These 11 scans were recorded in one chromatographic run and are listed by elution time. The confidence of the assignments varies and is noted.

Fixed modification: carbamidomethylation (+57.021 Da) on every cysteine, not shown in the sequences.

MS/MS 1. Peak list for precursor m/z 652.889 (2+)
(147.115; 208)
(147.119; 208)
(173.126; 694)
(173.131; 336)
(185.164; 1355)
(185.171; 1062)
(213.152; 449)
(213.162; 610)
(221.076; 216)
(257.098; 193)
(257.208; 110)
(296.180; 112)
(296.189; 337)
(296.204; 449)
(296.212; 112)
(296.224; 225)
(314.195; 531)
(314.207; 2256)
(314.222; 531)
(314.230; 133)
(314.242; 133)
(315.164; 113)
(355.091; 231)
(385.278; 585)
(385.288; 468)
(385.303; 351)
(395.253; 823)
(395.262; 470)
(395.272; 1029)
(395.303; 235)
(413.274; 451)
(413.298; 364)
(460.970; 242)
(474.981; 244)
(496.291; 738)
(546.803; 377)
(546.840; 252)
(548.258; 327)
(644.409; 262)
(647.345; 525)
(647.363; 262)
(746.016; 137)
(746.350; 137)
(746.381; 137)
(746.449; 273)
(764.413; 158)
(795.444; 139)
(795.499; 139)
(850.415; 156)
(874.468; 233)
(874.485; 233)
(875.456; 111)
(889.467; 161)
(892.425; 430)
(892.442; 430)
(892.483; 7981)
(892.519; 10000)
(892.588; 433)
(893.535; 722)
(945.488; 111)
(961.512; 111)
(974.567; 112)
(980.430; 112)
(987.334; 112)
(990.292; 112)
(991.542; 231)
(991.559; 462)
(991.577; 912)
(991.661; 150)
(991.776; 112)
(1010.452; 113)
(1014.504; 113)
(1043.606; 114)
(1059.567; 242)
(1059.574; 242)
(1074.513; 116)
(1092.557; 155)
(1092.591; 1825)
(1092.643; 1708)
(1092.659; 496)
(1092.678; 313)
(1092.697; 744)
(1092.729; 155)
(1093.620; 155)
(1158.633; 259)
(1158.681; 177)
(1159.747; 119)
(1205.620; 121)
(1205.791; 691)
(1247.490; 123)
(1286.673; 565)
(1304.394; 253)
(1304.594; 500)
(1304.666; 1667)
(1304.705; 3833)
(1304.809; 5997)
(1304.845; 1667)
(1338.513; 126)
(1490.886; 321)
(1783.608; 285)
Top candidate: VITVPQNHAVVK (prob. 95%)
What each peak is:
147.115  y(1)
185.164  a(2)
213.162  b(2)
314.207  b(3)
385.278  a(4)
395.262  b(4)-H2O
413.274  b(4)
496.291  y(9) 2+
546.803  y(10) 2+
548.258  PQNHA internal
795.444  y(7)
875.456  y(8)-NH3
892.483  y(8)
991.577  y(9)
1059.574  b(10)
1158.681  b(11)

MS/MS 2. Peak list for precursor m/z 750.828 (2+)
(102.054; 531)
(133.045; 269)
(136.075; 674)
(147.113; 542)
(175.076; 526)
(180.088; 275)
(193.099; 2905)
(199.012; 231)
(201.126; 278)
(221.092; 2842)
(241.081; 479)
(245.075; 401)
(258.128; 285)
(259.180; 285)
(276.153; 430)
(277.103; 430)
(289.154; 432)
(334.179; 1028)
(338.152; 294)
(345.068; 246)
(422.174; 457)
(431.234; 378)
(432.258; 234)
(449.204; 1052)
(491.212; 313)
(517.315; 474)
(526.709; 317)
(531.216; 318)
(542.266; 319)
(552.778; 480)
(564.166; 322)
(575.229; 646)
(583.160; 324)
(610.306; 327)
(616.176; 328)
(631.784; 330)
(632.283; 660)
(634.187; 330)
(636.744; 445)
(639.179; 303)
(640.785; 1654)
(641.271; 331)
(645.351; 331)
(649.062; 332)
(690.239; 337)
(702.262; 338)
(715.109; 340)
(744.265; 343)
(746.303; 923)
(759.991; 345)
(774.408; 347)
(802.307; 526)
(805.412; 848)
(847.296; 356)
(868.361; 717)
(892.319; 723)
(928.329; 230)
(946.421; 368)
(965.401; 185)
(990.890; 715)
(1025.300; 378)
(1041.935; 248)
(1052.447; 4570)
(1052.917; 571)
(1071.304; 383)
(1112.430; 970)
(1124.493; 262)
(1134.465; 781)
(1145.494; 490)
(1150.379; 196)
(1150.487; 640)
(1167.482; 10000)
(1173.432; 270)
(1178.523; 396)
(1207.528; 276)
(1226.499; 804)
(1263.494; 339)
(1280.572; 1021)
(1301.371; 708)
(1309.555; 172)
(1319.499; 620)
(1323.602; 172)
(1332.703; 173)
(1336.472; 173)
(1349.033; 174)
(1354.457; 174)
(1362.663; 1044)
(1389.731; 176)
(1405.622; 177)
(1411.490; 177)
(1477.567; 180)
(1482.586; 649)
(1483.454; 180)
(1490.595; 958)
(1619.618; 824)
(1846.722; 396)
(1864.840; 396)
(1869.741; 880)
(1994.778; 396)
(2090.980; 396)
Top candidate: GYIDSCCQQLEK (prob. 99%)
What each peak is:
102.054  imm(E)
136.075  imm(Y)
147.113  y(1)
193.099  a(2)
221.092  b(2)
276.153  y(2)
334.179  b(3)
449.204  b(4)
575.229  y(9)-H2O 2+
631.784  y(10)-H2O 2+
632.283  y(10)-NH3 2+
640.785  y(10) 2+
645.351  y(5)
965.401  y(7)
1052.447  y(8)
1112.430  b(9)
1167.482  y(9)
1280.572  y(10)

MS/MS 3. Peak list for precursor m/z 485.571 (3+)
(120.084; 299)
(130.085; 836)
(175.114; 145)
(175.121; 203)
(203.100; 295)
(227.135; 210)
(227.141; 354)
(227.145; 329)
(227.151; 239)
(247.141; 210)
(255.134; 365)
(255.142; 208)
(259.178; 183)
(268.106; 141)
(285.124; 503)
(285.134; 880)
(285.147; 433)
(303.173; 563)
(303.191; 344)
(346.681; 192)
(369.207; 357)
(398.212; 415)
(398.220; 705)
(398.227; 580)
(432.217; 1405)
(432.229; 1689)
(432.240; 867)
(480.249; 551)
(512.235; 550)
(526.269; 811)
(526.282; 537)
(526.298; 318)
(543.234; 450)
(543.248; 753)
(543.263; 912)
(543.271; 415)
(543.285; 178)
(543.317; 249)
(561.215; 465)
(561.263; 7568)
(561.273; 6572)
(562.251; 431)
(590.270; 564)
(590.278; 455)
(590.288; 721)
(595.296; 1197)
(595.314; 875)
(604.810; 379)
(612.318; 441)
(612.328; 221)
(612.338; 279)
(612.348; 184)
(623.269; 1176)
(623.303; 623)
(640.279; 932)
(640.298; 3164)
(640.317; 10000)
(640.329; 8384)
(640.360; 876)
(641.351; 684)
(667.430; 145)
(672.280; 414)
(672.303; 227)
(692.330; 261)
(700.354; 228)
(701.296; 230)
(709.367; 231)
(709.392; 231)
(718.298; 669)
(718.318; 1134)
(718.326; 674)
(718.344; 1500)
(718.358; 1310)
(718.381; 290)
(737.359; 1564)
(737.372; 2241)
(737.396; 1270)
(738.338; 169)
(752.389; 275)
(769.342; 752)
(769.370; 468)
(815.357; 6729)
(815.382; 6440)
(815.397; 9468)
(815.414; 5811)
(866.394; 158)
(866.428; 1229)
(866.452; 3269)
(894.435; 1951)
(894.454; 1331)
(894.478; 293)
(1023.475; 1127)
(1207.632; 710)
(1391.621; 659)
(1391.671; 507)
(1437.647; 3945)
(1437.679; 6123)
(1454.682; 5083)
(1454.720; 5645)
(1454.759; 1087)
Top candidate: no confident match

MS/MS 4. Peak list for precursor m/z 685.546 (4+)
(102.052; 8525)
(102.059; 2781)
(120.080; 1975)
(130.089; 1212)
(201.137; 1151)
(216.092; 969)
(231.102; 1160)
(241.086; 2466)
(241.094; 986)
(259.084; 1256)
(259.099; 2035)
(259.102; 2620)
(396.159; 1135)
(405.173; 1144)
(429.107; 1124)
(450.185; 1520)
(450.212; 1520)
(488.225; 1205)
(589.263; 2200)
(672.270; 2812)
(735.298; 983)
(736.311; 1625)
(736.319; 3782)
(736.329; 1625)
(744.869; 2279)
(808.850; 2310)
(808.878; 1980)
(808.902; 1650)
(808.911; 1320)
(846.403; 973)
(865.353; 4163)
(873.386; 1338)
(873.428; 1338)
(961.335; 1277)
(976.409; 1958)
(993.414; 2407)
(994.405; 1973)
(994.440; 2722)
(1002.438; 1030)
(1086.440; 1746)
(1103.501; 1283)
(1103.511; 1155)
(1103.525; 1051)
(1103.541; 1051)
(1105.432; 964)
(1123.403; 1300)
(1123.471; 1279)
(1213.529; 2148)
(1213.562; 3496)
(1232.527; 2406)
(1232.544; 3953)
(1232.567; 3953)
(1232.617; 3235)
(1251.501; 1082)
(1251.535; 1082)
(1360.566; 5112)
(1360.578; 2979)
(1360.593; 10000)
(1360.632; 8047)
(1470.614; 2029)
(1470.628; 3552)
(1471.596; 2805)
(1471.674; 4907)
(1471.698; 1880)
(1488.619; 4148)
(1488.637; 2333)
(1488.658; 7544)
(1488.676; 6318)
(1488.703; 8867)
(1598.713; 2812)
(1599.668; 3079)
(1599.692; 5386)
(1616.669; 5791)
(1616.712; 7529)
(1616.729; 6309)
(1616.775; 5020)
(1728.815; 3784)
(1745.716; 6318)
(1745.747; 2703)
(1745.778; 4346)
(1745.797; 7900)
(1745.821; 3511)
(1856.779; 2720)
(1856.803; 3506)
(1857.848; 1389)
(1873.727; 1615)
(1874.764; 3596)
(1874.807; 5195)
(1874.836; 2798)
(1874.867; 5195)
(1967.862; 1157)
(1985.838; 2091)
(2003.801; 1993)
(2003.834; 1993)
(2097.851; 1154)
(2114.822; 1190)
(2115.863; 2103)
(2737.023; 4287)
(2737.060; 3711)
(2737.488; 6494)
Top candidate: [+28.0313]-QSSFEEEEEQQQEQEQEEERR (prob. 90%)
What each peak is:
120.080  imm(F)
488.225  y(7) 2+
589.263  b(5)-H2O
736.311  b(6)
736.329  y(11)-NH3 2+
808.878  y(12) 2+
846.403  y(6)
865.353  b(7)
873.386  y(13) 2+
993.414  y(15)-H2O 2+
994.405  b(8)
1002.438  y(15) 2+
1103.511  y(8)
1105.432  b(9)-H2O
1232.544  y(9)
1251.501  b(10)
1360.593  y(10)
1470.628  y(11)-H2O
1488.676  y(11)
1598.713  y(12)-H2O
1599.692  y(12)-NH3
1616.729  y(12)
1745.778  y(13)
1856.803  y(14)-H2O
1874.807  y(14)
1985.838  y(15)-H2O
2003.801  b(16)-H2O
2003.834  y(15)
2115.863  y(16)-NH3

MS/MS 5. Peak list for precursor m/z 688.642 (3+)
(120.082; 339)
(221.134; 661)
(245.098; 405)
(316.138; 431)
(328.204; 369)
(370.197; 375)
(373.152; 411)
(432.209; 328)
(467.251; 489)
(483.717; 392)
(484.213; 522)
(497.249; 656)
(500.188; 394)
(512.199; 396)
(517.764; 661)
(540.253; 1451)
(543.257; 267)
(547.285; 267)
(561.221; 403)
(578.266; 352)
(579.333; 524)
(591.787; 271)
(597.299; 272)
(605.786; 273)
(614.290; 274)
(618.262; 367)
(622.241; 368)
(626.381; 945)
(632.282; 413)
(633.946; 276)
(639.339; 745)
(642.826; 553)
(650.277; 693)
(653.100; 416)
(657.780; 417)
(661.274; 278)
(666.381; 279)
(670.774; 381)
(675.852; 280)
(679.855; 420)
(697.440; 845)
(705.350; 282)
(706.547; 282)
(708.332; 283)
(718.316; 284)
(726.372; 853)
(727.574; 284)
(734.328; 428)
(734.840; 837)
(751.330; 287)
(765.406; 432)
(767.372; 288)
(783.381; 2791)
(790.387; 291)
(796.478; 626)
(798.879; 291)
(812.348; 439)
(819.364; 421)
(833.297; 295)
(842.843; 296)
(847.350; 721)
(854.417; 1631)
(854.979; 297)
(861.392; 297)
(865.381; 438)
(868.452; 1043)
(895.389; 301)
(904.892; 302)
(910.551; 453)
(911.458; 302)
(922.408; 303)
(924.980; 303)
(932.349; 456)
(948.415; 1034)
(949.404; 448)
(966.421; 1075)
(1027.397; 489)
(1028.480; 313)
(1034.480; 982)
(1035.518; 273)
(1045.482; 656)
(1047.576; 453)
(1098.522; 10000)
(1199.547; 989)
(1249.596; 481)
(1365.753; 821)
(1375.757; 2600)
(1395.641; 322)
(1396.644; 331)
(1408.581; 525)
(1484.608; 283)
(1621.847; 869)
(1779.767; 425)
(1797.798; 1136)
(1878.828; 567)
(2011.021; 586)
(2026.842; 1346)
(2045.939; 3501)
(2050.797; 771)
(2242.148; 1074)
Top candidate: FTNSEATNTPM[+15.9949]AGSVSFMR (prob. 98%)
What each peak is:
120.082  imm(F)
540.253  y(4)
561.221  b(5)-H2O
639.339  y(5)
650.277  b(6)
726.372  y(6)
734.328  y(14)-H2O 2+
734.840  y(14)-NH3 2+
751.330  b(7)
783.381  y(7)
847.350  b(8)-H2O
854.417  y(8)
865.381  b(8)
948.415  b(9)-H2O
949.404  b(9)-NH3
966.421  b(9)
1098.522  y(10)
1199.547  y(11)
1396.644  y(13)-H2O
1408.581  b(14)-NH3
1797.798  y(17)-H2O

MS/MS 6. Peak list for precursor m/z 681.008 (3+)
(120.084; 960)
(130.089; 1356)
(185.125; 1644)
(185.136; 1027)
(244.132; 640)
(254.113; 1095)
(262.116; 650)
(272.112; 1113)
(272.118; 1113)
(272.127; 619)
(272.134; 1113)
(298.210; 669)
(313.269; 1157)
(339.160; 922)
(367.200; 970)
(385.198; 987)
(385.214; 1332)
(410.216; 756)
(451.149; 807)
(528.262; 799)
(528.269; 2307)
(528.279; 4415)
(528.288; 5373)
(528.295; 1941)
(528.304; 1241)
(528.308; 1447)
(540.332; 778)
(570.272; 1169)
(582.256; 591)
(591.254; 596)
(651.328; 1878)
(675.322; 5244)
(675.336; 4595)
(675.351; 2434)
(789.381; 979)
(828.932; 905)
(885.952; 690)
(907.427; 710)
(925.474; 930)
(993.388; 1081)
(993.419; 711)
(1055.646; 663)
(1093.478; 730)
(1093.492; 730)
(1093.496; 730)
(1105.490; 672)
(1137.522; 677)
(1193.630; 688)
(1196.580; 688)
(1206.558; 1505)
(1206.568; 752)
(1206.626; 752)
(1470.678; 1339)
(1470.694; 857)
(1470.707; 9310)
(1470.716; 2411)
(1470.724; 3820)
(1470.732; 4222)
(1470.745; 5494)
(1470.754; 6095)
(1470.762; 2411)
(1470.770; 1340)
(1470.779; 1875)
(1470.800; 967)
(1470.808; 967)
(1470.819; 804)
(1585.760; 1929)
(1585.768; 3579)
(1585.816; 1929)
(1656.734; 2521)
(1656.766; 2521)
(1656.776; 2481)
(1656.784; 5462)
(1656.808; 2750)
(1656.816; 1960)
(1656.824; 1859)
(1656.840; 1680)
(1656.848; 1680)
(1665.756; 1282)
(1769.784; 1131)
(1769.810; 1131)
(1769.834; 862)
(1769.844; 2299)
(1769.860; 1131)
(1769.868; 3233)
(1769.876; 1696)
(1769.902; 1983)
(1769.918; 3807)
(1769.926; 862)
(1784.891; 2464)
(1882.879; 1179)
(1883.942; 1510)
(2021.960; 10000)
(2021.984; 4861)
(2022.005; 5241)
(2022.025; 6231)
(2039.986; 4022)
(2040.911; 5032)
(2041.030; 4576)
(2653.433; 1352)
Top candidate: no reliable match

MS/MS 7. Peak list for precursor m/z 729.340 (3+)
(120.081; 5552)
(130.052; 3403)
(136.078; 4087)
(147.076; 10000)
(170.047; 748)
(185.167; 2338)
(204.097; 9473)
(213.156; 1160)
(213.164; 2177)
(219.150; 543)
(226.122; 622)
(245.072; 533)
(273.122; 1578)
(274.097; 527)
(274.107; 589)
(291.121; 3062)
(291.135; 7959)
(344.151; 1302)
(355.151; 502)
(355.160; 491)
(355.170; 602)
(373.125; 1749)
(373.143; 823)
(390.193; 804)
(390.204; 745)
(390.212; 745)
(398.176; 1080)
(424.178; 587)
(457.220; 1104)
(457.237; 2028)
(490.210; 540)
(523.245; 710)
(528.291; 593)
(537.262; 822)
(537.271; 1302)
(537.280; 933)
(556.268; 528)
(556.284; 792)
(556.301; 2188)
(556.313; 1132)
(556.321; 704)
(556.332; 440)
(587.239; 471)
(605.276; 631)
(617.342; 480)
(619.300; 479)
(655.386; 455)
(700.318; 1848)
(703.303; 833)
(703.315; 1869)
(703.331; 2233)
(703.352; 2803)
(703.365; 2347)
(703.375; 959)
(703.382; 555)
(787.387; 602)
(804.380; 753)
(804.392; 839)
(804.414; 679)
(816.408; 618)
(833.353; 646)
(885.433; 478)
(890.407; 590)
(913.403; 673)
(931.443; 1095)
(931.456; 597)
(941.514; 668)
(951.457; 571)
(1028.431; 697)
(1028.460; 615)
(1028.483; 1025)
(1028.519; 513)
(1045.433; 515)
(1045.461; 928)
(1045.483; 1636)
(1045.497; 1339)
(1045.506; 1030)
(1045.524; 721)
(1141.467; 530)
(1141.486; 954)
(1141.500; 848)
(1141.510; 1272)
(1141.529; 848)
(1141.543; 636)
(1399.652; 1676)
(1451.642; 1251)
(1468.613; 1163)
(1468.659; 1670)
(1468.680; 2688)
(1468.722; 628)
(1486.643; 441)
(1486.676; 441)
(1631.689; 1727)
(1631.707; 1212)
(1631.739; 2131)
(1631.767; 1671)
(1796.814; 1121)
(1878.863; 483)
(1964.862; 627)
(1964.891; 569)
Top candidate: LVDEVFNNNPQESYFVSGQ (prob. 99%)
What each peak is:
120.081  imm(F)
130.052  y(1)-NH3
136.078  imm(Y)
147.076  y(1)
185.167  a(2)
204.097  y(2)
213.156  b(2)
273.122  y(3)-H2O
274.107  y(3)-NH3
291.135  y(3)
355.160  PQE internal
390.193  y(4)
457.237  b(4)
537.271  y(5)
556.301  b(5)
700.318  y(6)
703.365  b(6)
931.456  b(8)
1028.460  b(9)-NH3
1045.497  b(9)
1141.510  y(10)
1399.652  b(12)
1468.680  b(13)-H2O
1486.676  b(13)
1631.739  b(14)-H2O
1796.814  b(15)
1878.863  b(16)-NH3
1964.891  b(17)-H2O

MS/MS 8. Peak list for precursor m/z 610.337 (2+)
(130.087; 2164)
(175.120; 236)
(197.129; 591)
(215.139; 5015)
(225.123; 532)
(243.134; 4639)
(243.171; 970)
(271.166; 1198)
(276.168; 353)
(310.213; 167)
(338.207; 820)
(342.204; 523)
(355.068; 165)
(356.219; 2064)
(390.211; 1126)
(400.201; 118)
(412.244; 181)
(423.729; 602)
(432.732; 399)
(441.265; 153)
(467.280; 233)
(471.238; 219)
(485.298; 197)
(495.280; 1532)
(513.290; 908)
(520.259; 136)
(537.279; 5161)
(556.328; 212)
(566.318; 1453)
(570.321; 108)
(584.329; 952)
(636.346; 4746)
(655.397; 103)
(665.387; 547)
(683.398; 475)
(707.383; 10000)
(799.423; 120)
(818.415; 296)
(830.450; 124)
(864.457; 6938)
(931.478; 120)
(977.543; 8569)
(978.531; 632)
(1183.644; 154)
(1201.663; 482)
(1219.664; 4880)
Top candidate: [+28.0313]-EILEAVFNTR (prob. 90%)
What each peak is:
130.087  a(1)
175.120  y(1)
215.139  LE-CO internal
225.123  LE-H2O internal
243.134  LE internal
243.171  a(2)
271.166  b(2)
276.168  y(2)
338.207  ILE-H2O internal
356.219  ILE internal
390.211  y(3)
485.298  a(4)
495.280  b(4)-H2O
513.290  b(4)
520.259  y(4)-NH3
537.279  y(4)
566.318  b(5)-H2O
584.329  b(5)
636.346  y(5)
665.387  b(6)-H2O
683.398  b(6)
707.383  y(6)
818.415  y(7)-H2O
1219.664  parent

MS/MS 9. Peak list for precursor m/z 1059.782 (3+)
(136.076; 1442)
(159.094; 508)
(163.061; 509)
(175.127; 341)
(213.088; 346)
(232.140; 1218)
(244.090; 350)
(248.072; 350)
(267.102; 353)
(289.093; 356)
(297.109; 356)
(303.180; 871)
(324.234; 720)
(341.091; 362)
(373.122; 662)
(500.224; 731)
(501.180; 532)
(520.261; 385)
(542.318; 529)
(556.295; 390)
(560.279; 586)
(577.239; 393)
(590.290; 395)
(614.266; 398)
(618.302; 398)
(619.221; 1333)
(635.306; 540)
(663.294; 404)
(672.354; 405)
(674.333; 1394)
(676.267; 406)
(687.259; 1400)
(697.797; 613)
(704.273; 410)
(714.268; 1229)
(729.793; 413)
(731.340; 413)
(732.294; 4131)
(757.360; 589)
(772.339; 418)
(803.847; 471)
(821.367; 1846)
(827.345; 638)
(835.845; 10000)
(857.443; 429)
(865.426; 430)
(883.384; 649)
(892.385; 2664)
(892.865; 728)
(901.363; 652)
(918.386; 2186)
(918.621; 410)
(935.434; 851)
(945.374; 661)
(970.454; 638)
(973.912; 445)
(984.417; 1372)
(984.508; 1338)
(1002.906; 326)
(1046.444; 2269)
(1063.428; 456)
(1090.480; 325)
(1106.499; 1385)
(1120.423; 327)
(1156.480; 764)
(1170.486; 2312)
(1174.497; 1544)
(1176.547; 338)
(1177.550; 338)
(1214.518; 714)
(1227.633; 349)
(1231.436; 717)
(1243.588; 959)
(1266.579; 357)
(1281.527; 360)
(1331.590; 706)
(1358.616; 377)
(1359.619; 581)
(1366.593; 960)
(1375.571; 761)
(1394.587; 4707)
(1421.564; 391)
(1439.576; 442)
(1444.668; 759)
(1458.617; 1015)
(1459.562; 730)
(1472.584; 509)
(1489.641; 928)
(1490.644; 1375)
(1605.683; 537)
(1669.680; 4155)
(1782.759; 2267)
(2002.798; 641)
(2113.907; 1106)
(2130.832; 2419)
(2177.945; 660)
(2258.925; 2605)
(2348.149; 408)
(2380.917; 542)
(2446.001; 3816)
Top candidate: SCQDQIWQQGYLPN[+0.9840]CQWYM[+15.9949]NEQAGR (prob. 70%) or SCQDQIWQQGYLPNCQ[+0.9840]WYM[+15.9949]NEQAGR (prob. 20%)
Positional isomers that this scan does not fully resolve.
What each peak is for the first candidate:
136.076  imm(Y)
159.094  imm(W)
213.088  PN[+0.9840] internal
232.140  y(2)
248.072  b(2)
303.180  y(3)
373.122  PN[+0.9840]C internal
500.224  WQQG internal
501.180  PN[+0.9840]CQ internal
556.295  QIWQ internal
560.279  y(5)
577.239  y(9)-NH3 2+
619.221  b(5)
674.333  y(6)
687.259  PN[+0.9840]CQW internal
729.793  y(11) 2+
732.294  b(6)
757.360  y(7)-CH4SO
803.847  y(13)-CH4SO 2+
821.367  y(7)
827.345  y(13)-NH3 2+
835.845  y(13) 2+
883.384  y(14)-H2O 2+
892.385  y(14) 2+
901.363  b(7)-NH3
918.386  b(7)
973.912  y(15) 2+
984.417  y(8)
1046.444  b(8)
1156.480  b(9)-H2O
1170.486  y(9)
1174.497  b(9)
1214.518  y(19)-H2O 2+
1281.527  y(10)-NH3
1366.593  a(11)
1394.587  b(11)
1458.617  y(11)
1489.641  b(12)-H2O
1490.644  b(12)-NH3
2113.907  y(17)-H2O
2446.001  y(19)

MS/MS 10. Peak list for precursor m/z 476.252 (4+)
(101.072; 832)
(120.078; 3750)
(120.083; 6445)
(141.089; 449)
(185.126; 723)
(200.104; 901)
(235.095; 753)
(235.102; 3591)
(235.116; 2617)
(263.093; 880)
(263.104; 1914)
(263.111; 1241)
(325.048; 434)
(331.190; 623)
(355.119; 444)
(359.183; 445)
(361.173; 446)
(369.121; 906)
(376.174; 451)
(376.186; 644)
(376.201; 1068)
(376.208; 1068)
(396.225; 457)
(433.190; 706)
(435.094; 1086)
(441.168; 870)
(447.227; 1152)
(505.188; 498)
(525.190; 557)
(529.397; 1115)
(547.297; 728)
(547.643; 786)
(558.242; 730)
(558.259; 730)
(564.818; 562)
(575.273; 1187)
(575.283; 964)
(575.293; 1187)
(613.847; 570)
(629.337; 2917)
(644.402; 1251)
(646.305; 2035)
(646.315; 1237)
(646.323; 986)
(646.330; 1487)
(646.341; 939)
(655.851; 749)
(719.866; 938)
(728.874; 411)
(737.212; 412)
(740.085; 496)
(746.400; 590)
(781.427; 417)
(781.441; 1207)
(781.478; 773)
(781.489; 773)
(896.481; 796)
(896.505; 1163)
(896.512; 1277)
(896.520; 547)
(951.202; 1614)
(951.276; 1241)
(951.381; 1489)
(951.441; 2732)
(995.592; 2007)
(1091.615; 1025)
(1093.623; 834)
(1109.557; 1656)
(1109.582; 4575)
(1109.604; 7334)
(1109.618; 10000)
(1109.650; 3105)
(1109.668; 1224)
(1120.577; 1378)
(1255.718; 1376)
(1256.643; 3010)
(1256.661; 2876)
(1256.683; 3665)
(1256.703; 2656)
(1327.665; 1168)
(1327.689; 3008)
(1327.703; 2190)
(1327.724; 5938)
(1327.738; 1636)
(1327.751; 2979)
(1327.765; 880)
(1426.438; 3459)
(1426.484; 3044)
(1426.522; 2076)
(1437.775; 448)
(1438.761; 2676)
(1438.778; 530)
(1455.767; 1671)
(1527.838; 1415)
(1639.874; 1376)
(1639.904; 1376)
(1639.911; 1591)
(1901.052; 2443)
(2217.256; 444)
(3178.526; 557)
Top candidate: N[+0.9840]FLAQAFNVDHDIIRK (prob. 95%)
What each peak is:
101.072  imm(Q)
120.083  imm(F)
263.104  b(2)
376.186  b(3)
447.227  b(4)
547.297  y(14) 3+
558.259  b(5)-NH3
575.283  b(5)
644.402  y(5)
646.323  b(6)
655.851  y(11)-NH3 2+
719.866  y(12)-NH3 2+
781.478  y(6)
896.505  y(7)
1091.615  y(9)-H2O
1109.604  y(9)
1256.683  y(10)
1327.703  y(11)
1437.775  y(12)-H2O
1438.761  y(12)-NH3
1438.778  y(12)-H2O isotope
1455.767  y(12)
1639.904  y(14)

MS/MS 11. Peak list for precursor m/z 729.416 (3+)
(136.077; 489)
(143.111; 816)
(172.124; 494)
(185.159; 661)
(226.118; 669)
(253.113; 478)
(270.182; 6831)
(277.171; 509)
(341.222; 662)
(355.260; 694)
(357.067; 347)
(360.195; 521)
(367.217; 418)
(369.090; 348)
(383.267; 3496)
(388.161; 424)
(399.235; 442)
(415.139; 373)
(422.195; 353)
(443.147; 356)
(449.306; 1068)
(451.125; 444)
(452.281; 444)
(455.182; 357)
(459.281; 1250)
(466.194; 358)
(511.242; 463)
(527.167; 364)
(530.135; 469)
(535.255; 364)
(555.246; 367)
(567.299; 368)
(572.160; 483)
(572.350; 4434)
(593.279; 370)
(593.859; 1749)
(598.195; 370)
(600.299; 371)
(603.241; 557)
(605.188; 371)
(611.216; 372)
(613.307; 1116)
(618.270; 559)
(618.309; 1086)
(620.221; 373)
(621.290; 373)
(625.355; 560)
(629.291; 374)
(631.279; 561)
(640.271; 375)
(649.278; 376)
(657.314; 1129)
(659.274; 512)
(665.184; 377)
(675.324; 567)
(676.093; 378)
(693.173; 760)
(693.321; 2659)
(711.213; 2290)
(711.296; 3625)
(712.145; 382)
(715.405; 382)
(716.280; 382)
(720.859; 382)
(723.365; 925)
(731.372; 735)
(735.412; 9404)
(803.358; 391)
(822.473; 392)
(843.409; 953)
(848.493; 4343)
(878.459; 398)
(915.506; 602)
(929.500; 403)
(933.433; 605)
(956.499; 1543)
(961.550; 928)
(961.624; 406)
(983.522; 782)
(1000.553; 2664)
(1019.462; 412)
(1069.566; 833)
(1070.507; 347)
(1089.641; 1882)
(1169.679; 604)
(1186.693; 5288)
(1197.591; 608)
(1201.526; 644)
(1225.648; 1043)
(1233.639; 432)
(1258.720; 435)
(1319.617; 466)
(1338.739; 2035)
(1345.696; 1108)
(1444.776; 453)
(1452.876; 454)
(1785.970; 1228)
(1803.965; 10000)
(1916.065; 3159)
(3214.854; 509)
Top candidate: GLVLPSFTNAPQLLYIVQGR (prob. 99%)
What each peak is:
136.077  imm(Y)
226.118  PQ internal
270.182  b(3)
360.195  y(3)
383.267  b(4)
572.350  y(5)
593.859  y(10) 2+
735.412  y(6)
848.493  y(7)
929.500  b(9)
983.522  b(10)-NH3
1000.553  b(10)
1089.641  y(9)
1169.679  y(10)-NH3
1186.693  y(10)
1225.648  b(12)
1338.739  b(13)
1785.970  y(16)-H2O
1803.965  y(16)

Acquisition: The sample comes from Gossypium hirsutum. The sample: material: cottonseed meal protein isolate; treatment: gossypol removal (phosphoric acid in ethanol). The digestion used trypsin. The measurements were made on TripleTOF 6600.